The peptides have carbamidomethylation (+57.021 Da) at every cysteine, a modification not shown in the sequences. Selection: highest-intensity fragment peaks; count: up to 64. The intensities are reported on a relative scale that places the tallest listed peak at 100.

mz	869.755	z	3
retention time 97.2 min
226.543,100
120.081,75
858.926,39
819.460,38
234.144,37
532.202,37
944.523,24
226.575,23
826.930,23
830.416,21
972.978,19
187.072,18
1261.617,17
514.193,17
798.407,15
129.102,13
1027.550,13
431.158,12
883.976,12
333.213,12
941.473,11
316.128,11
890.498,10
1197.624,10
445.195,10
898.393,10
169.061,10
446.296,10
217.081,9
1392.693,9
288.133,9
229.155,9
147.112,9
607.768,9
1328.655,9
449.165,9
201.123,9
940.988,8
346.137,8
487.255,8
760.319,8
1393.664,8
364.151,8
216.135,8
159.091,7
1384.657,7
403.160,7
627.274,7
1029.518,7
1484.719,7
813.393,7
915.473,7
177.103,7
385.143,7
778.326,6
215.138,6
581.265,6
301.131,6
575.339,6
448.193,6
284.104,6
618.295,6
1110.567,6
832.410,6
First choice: EGFDTIDIGPGLMSM[Oxidation]HAPFELVSK
Match confidence: 0.95
PTMs: oxidation on M15
Molecular formula: C116H179N27O37S2
Share of listed intensity explained: 59%
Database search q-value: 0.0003
What each peak is:
m/z 120.081: F immonium
m/z 129.102: y1-H2O
m/z 147.112: y1
m/z 169.061: b2-H2O
m/z 187.072: b2
m/z 215.138: y4-NH3²⁺
m/z 216.135: y2-H2O
m/z 217.081: internal-DT
m/z 234.144: y2
m/z 316.128: b3-H2O
m/z 333.213: y3
m/z 346.137: internal-FDT-H2O
m/z 364.151: internal-FDT
m/z 431.158: b4-H2O
m/z 445.195: internal-DTID
m/z 446.296: y4
m/z 449.165: b4
m/z 487.255: internal-PFEL
m/z 532.202: b5-H2O
m/z 575.339: y5
m/z 760.319: b7-H2O
m/z 778.326: b7
m/z 819.460: y7
m/z 826.930: y16-CH4SO²⁺
m/z 830.416: y15²⁺
m/z 858.926: y16²⁺
m/z 890.498: y8
m/z 915.473: y17²⁺
m/z 972.978: y18²⁺
m/z 1027.550: y9
m/z 1029.518: y19²⁺
m/z 1197.624: y11-CH4SO
m/z 1261.617: y11

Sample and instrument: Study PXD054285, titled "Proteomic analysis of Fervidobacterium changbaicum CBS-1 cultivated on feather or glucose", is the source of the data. This sample is of Fervidobacterium changbaicum origin. The sample: strain: CBS-1; genome: CP026721. The proteins were cleaved with trypsin. The spectra were recorded on Orbitrap Exploris 480.